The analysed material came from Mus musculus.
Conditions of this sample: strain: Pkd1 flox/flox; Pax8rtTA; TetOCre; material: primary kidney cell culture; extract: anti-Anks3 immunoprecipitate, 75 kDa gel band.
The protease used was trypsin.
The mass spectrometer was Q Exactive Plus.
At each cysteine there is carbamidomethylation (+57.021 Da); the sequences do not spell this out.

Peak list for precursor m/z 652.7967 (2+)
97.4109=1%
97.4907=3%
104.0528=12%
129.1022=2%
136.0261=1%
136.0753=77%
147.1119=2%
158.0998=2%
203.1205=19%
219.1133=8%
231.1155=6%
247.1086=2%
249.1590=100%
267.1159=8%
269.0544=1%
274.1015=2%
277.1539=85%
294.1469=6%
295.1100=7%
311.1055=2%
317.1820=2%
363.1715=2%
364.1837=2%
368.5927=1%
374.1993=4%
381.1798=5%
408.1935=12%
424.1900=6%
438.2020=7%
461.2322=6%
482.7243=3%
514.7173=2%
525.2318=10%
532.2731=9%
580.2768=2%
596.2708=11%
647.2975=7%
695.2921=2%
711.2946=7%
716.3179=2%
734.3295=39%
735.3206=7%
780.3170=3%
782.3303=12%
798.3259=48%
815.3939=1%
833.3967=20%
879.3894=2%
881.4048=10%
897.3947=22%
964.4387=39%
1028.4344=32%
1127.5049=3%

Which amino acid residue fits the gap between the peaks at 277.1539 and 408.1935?
Measured gap 131.0396 versus residue mass 131.0405: a match to methionine (M).

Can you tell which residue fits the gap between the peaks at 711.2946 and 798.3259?
The difference is 87.0313, which corresponds to serine (S), residue mass 87.0320.

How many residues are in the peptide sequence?
It has 12 residues.

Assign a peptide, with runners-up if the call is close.
LYMVSDASGSM(ox)K
Conf.: very high, 99%
Runners-up: n/a

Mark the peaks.
104.0528 = immonium M, 129.1022 = y1-H2O+, 136.0753 = immonium Y, 147.1119 = y1+, 203.1205 = int(MV-CO), 231.1155 = int(MV), 249.1590 = a2+, 267.1159 = int(YM-CO), 274.1015 = int(SDA), 277.1539 = b2+, 294.1469 = y2+, 295.1100 = int(YM), 317.1820 = y3-CH4SO+, 363.1715 = y3-H2O+, 374.1993 = y4-CH4SO+, 381.1798 = y3+, 408.1935 = b3+, 438.2020 = y4+, 461.2322 = y5-CH4SO+, 482.7243 = y10-CH4SO++, 514.7173 = y10++, 525.2318 = y5+, 532.2731 = y6-CH4SO+, 596.2708 = y6+, 647.2975 = y7-CH4SO+, 711.2946 = y7+, 734.3295 = y8-CH4SO+, 780.3170 = y8-H2O+, 798.3259 = y8+, 833.3967 = y9-CH4SO+, 879.3894 = y9-H2O+, 897.3947 = y9+, 964.4387 = y10-CH4SO+, 1028.4344 = y10+, 1127.5049 = y11-CH4SO+

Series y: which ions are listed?
y1, y2, y3, y4, y5, y6, y7, y8, y9 and y10.

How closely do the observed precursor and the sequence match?
The calculated value is m/z 652.7967, and the resulting error is 0.0 ppm.

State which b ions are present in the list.
b2 and b3.